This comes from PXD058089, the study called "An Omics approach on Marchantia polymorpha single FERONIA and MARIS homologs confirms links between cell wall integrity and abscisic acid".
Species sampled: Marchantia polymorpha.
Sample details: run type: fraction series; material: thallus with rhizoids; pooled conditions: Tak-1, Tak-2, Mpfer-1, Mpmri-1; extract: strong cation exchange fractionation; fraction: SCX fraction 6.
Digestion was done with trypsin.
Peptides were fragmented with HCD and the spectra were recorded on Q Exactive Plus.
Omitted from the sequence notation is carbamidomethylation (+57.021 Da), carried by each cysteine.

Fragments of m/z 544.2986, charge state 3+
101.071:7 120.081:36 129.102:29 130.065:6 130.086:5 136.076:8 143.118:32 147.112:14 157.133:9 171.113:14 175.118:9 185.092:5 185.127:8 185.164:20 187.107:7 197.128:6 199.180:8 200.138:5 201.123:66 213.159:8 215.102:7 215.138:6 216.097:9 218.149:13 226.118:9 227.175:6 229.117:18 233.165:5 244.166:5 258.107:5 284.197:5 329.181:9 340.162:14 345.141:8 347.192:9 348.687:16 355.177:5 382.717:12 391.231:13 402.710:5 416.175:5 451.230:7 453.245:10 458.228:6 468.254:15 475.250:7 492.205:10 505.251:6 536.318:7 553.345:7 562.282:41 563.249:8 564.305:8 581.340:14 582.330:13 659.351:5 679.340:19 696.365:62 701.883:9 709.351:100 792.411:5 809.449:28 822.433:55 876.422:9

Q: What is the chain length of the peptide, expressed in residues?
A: It contains 14 residues.

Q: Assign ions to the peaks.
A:
  147.11 y1
  218.15 y2
  347.19 y3
  475.25 y4
  562.28 y5
  709.35 y6
  355.18 y6 2+
  822.43 y7
  701.88 y12 2+
  229.12 b2
  696.37 b6
  348.69 b6 2+
  809.45 b7
  129.10 y1-H2O
  130.09 y1-NH3
  200.14 y2-H2O
  329.18 y3-H2O
  679.34 b6-NH3
  201.12 a2
  199.18 II-CO internal
  216.10 SQ internal
  226.12 PQ internal
  227.18 II internal
  258.11 QE internal
  340.16 PQN internal
  345.14 SQE internal
  416.18 SQEA internal
  453.25 PQNI internal
  468.25 KPQN internal
  492.21 FSQE internal
  101.07 imm(Q)
  120.08 imm(F)

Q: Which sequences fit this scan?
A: DIKPQNIIFSQEAK
Confidence: 0.99

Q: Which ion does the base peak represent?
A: Identity of m/z 709.351: y6 - the last 6 residues (FSQEAK), charge 1+.

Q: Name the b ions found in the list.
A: b2, b6 and b7.

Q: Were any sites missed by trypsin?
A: Missed cleavages: none.

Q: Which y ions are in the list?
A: y1, y2, y3, y4, y5, y6, y7 and y12.